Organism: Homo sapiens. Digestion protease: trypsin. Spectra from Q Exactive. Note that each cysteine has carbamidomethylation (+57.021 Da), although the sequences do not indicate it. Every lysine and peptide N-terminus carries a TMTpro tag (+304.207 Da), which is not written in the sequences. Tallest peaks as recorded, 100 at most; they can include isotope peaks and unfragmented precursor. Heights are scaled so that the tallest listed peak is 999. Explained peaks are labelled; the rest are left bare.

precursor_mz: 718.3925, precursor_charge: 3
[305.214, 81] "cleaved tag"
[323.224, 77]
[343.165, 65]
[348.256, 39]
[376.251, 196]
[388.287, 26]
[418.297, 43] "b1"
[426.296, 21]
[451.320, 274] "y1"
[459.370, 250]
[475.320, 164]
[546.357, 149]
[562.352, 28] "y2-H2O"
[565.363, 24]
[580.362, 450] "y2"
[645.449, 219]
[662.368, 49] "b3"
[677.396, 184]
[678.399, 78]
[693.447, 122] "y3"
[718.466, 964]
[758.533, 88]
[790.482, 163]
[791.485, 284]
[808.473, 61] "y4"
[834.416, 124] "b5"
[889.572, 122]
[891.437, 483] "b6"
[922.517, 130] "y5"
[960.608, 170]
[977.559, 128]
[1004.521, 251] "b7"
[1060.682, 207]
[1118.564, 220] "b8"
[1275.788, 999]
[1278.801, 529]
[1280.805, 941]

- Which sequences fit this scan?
  LEDGDGINLNDIEK - very high

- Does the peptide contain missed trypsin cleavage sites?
  None.

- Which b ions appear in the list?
  b1, b3, b5, b6, b7 and b8.

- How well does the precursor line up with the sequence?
  Compared with the calculated m/z (718.3909), the error amounts to +2.2 ppm.